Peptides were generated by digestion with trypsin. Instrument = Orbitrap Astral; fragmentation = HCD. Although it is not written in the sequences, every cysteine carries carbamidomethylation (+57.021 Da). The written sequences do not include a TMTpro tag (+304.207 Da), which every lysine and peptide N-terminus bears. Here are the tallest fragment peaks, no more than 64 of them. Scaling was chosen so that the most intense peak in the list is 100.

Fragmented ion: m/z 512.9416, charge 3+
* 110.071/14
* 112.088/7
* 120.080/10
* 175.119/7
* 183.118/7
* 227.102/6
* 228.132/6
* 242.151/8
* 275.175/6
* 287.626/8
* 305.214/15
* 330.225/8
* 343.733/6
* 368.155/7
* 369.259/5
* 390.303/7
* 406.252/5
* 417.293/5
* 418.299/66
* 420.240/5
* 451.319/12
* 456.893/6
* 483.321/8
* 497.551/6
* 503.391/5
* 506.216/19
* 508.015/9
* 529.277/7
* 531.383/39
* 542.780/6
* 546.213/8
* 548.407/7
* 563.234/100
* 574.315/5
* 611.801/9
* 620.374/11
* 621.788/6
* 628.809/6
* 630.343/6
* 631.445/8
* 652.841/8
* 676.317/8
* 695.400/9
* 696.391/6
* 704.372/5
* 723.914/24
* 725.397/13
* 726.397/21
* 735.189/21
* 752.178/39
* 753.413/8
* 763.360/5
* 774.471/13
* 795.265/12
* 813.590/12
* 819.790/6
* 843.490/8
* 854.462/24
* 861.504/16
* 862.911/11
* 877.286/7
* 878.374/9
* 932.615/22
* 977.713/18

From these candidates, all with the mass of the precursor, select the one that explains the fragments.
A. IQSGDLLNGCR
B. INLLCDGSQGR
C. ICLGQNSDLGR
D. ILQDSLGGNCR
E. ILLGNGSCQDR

D - ILQDSLGGNCR.

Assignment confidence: 99%
Marked peaks: imm R-NH3 at 112.088, y1 at 175.119, LGG internal at 228.132, cleaved tag at 305.214, a1 at 390.303, b1 at 418.299, a2 at 503.391, y4 at 506.216, b2 at 531.383, y5-NH3 at 546.213, y5 at 563.234, a3 at 631.445, y6 at 676.317, y7 at 763.360, b4 at 774.471, b5-H2O at 843.490, b5 at 861.504, y8 at 878.374